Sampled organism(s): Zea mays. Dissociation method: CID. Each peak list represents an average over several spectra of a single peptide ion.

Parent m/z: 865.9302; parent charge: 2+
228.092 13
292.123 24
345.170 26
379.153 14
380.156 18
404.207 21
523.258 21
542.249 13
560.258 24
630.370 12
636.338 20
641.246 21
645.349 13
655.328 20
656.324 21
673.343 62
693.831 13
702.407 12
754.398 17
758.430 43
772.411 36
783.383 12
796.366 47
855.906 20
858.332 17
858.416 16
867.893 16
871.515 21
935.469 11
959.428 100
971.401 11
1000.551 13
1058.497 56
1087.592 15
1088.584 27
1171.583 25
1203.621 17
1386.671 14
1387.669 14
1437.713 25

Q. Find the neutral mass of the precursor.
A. 1729.846 Da, which is the difference m/z − 1.00728 multiplied by 2.

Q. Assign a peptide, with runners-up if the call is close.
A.
  SSAVSQLVYC(+57.02)INSFR, confident, 99%

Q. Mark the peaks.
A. y(7) = 959.43; b(7) = 673.34; y(8) = 1058.50; y(6) = 796.37; b(8) = 772.41; b(4) = 345.17; y(9) = 1171.58; b(6) = 560.26; b(7)-NH3 = 656.32; y(4) = 523.26; y(5) = 636.34; b(7)-H2O = 655.33; b(8)-H2O = 754.40; y(11) 13C = 1387.67; y(11) = 1386.67; y(11)^2+ = 693.83; b(6)-H2O = 542.25; b(3)-H2O = 228.09; a(7) = 645.35; b(9) = 935.47

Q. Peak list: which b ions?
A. b4, b6, b7, b8 and b9.